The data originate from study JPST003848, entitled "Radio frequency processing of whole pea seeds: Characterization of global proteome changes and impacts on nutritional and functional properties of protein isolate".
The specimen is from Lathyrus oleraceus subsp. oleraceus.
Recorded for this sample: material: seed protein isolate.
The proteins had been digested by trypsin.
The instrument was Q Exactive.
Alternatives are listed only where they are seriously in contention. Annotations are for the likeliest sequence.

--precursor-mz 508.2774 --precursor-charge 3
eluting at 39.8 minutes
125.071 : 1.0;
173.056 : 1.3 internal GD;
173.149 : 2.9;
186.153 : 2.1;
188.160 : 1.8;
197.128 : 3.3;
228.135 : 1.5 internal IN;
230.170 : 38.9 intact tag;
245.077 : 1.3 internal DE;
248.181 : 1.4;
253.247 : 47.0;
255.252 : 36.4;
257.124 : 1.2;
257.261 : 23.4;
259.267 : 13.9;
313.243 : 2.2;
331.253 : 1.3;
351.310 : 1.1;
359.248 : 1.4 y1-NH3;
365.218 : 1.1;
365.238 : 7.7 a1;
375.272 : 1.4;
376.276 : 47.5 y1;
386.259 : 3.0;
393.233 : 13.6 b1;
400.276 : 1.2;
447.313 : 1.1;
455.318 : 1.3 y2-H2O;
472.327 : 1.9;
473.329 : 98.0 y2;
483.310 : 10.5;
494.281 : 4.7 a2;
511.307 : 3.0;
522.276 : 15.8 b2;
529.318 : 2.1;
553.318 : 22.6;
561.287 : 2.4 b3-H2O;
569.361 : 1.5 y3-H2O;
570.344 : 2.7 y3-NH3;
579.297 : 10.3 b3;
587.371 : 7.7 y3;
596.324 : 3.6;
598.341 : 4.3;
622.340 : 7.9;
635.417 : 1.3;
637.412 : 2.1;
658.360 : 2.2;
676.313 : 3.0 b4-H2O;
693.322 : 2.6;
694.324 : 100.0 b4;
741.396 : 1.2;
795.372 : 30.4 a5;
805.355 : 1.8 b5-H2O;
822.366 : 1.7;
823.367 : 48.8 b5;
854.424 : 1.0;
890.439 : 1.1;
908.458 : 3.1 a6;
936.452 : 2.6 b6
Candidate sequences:
1. [TMT6plex]-YEGDEINPK[TMT6plex], probability 0.99
Calculated mass: 1521.8081 Da
Precursor error: +1.5 ppm
Explained intensity: 67%
Bonds covered: 8 of 8
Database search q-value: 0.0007
Source protein: Annexin (KIW84_056064, A0A9D4WX61)
Location: 157-165
Organism: Pisum sativum
Observed mass: 1521.810 Da
Residues the ladder does not order: none